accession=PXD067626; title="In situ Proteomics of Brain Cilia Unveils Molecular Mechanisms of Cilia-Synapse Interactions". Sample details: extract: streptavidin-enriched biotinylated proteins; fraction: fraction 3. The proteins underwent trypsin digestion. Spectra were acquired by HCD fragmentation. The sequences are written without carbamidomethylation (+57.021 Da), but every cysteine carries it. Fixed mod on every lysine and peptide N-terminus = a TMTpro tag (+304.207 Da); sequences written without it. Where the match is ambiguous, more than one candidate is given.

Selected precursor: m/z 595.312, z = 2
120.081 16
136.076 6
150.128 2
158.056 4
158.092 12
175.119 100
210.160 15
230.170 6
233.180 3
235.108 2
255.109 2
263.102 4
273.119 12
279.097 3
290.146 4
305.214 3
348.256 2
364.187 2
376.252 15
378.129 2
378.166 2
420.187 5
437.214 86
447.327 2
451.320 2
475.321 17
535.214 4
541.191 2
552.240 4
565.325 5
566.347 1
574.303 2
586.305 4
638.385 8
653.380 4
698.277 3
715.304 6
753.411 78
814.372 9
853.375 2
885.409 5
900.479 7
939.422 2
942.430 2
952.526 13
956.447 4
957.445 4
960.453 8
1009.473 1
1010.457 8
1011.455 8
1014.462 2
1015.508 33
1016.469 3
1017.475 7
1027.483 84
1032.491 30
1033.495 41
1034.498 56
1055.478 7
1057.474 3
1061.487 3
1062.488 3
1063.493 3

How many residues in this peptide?
7 amino acid residues.

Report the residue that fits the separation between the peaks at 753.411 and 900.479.
The separation is 147.068, consistent with phenylalanine (F) at residue mass 147.068.

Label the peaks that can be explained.
y1: 175.119
y2: 290.146
y3: 437.214
y4: 552.240
y5: 715.304
y6: 814.372
b1: 376.252
b2: 475.321
b3: 638.385
b4: 753.411
b5: 900.479
b6: 1015.508
y1-17: 158.092
y2-17: 273.119
y3-17: 420.187
y4-17: 535.214
y5-17: 698.277
a1: 348.256
a2: 447.327
prec-18^2: 586.305
int DF-28: 235.108
int DF: 263.102
int YD: 279.097
int DFD: 378.129
int VYD: 378.166
int YDFD: 541.191
imm(F): 120.081
imm(Y): 136.076
whole tag: 305.214

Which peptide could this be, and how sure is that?
- AVYDFDR, high

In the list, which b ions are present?
b1, b2, b3, b4, b5 and b6.

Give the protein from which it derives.
Synaptotagmin-5 (Syt5, Q9R0N5), residues 194 to 200; number of other genes with the same peptide: 1.